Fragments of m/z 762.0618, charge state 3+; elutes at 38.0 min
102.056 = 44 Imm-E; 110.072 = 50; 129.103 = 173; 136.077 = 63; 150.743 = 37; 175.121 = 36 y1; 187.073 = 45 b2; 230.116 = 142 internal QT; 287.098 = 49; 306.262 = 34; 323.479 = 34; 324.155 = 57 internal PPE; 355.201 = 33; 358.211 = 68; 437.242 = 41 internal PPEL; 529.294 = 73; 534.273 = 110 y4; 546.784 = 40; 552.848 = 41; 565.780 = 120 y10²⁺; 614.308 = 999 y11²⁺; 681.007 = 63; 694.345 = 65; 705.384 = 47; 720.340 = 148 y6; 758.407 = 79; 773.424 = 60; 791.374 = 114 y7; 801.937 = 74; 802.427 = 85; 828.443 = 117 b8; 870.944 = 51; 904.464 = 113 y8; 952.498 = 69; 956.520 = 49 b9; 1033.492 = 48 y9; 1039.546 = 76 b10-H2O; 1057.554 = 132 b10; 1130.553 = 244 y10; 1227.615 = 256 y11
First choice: DAIKGTLEQTPPELAADIMDR
Confidence in the match: 0.99
Chemical formula: C97H162N26O35S; Precursor mass error: +9.6 ppm; Bonds covered: 11 of 20; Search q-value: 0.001; Source protein: Cell shape-determining protein MreB (mreB, A0A1M6FJQ7); Neutral mass: 2283.164 Da; Order not fixed by the main ion series: D1-A2, I3-E8, A16-D17, I18-D20

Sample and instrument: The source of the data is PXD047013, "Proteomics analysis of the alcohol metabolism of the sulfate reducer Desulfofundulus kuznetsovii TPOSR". Sample source (organism): Desulfofundulus sp. TPOSR. The sample: strain: TPOSR (DSM 110707); genome: GCF_011393055.1; material: cells; time: mid-exponential phase. The protein sample was treated with trypsin for digestion. The instrument in this experiment was Orbitrap Exploris 480; ions were fragmented by HCD.